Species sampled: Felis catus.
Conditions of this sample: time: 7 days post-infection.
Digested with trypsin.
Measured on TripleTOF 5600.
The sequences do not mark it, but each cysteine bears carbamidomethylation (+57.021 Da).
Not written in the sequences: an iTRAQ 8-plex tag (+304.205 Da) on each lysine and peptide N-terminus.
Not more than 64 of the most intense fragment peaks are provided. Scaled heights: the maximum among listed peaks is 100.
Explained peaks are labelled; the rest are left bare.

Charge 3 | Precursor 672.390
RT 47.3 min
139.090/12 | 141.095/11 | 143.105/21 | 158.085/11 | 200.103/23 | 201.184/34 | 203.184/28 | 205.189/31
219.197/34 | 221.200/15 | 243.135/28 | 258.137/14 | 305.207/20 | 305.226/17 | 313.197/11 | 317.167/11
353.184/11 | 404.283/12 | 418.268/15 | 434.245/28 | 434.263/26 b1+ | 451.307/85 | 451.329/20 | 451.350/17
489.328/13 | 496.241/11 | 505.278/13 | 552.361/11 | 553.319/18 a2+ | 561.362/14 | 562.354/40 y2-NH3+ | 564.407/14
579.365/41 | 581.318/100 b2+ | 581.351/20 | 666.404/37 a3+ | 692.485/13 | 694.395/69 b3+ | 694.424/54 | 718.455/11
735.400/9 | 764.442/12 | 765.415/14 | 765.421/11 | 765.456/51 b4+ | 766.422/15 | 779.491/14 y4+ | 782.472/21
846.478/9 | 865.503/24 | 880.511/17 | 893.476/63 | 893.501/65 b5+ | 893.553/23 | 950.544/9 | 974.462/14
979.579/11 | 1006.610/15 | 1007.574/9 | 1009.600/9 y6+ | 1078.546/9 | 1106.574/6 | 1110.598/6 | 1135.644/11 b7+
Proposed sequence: EFLAQLETSLQK, near certain
Mods: only the fixed ones | Theoretical neutral mass: 2014.1560 Da | Cleavages seen: 8 of 11 | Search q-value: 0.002 | Protein: Spectrin repeat containing nuclear envelope protein 2 (SYNE2, A0ABI7ZTI8) | Location: 530-541 | Organism: Felis catus | Observed mass: 2014.148 Da | Stretches of unproven order: S9-K12